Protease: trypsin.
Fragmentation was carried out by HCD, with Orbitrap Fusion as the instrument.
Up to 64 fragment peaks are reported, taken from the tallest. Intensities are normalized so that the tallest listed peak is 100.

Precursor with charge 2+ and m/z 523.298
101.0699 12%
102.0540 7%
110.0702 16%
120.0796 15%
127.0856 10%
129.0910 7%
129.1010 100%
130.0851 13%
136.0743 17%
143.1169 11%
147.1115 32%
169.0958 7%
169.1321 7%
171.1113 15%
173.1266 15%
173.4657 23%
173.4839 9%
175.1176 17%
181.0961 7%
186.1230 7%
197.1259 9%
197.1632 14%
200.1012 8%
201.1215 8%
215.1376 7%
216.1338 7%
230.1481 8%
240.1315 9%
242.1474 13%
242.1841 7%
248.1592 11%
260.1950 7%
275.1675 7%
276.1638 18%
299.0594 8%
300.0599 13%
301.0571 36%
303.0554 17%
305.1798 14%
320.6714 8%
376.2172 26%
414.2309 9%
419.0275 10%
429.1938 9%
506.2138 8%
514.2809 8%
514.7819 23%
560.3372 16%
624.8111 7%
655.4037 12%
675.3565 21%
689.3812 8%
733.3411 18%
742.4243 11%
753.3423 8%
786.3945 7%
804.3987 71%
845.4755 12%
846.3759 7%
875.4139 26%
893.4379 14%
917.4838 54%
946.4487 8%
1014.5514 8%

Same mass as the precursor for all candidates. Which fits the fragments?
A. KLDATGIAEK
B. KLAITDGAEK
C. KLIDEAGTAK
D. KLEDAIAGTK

Selected: D, KLEDAIAGTK.

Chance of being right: 99%
Interpreted peaks: imm(E) 102.0540, y_1-H2O+ 129.1010, y_1-NH3+ 130.0851, y_1+ 147.1115, y_2-H2O+ 230.1481, IAG internal 242.1474, b_2+ 242.1841, y_2+ 248.1592, y_3+ 305.1798, y_4+ 376.2172, LEDA internal 429.1938, prec-H2O++ 514.2809, prec-NH3++ 514.7819, y_6+ 560.3372, y_7+ 675.3565, y_8-H2O+ 786.3945, y_8+ 804.3987, y_9+ 917.4838